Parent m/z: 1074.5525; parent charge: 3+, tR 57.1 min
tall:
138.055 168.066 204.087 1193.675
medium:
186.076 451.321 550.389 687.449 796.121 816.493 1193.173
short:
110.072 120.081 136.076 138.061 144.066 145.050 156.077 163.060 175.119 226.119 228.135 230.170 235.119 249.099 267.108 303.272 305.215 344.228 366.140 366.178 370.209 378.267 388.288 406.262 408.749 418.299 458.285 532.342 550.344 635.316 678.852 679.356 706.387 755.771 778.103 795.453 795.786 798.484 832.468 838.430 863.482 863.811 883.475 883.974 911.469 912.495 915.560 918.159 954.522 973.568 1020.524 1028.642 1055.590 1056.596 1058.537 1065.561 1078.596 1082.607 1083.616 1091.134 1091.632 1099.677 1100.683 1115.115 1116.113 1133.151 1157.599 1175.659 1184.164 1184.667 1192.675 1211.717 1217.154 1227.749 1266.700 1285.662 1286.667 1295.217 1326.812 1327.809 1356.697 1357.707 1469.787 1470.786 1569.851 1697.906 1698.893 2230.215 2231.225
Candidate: [+304.2071]-TNSTFVQALVEHVK[+304.2071] plus an N-glycan near 1038 Da; its composition is open, taking the precursor as the M+2 isotope peak
Reliability: very likely
Other contenders: none
Fragment assignments: imm(H) 110.072 | imm(F) 120.081 | ox HexNAc fragment 138.055 | ox HexNAc fragment 144.066 | ox HexNAc-2H2O 168.066 | ox HexNAc-H2O 186.076 | ox HexNAc 204.087 | internal VQ 228.135 | internal EH-18 249.099 | internal EH 267.108 | whole tag 305.215 | y3^2 344.228 | ox HexHexNAc 366.140 | internal VEH 366.178 | a1 378.267 | b1 406.262 | y4^2 408.749 | y1 451.321 | y5^2 458.285 | y7^2 550.344 | y2 550.389 | y3 687.449 | Y1^3 795.453 | y4-18 798.484 | y4 816.493 | b5-17 838.430 | y5 915.560 | b6 954.522 | y6 1028.642 | b7-17 1065.561 | Y0^2 1091.134 | y7 1099.677 | y7 M+1 1100.683 | Y1^2 1192.675 | y8 1227.749 | b9 1266.700 | y9 1326.812 | y9 M+1 1327.809

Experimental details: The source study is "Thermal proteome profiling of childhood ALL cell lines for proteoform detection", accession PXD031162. Origin (species): Homo sapiens. Thermal proteome profiling of 20 childhood B cell precursor acute lymphoblastic leukemia cell lines was used to detect functional proteoform groups from peptide melting curves and to link proteoform thermal stability to drug sensitivity. Each TMTpro 16-plex set combines eight heating temperatures (41–63 °C) of two cell lines and was deeply fractionated by HiRIEF before LC-MS/MS. enzyme=trypsin. For these measurements the instrument was Q Exactive HF and fragmentation was done by HCD.